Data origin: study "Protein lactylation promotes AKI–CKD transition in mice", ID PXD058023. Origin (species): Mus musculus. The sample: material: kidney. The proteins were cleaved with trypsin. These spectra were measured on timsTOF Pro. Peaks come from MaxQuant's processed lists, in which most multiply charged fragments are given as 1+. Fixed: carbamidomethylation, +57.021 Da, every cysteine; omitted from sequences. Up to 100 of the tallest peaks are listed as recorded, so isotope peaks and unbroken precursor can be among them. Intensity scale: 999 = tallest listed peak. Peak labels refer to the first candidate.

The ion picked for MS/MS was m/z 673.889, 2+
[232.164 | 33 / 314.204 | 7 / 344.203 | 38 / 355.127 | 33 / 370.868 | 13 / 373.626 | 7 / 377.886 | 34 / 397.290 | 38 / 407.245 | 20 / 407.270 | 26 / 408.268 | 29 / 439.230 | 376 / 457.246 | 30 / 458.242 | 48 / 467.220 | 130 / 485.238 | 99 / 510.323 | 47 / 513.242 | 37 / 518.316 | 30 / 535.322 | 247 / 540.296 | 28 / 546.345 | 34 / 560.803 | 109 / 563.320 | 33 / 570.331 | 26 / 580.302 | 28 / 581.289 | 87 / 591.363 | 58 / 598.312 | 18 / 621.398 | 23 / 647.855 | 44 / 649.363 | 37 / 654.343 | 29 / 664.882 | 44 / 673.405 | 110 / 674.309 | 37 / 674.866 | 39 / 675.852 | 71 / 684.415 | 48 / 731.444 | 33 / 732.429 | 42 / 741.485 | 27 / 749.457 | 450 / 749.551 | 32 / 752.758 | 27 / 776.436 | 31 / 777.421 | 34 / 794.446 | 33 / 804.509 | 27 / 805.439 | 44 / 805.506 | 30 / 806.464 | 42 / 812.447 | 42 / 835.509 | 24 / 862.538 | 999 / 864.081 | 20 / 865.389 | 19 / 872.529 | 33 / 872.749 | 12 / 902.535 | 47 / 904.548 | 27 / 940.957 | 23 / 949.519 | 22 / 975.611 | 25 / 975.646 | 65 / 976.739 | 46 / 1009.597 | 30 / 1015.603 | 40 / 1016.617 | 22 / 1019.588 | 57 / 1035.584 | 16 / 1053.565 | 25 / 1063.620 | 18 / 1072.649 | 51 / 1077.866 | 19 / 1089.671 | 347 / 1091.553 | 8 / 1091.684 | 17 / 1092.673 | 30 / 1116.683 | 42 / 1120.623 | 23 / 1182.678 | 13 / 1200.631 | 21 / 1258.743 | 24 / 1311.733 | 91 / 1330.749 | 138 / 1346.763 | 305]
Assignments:
407.27 y3
535.32 y4
749.46 y5
862.54 y6
975.61 y7
1089.67 y8
485.24 b4
598.31 b5
812.45 b6
732.43 y5-NH3
1072.65 y8-NH3
355.13 b3-NH3
467.22 b4-H2O
580.30 b5-H2O
581.29 b5-NH3
794.45 b6-H2O
1035.58 b8-H2O
664.88 parent-H2O++
1346.76 parent
Assignment: EQNILK[hydroxyisobutyryl]QIFK
Posterior probability: 0.90
Explained intensity: 52%
Cleavages seen: 6 of 9
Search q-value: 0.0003
Protein match: Inositol 1,4,5-trisphosphate-gated calcium channel ITPR1 (Itpr1, P11881)
Protein's organism: Mus musculus
Order not fixed by the main ion series: E1-Q2, I8-K10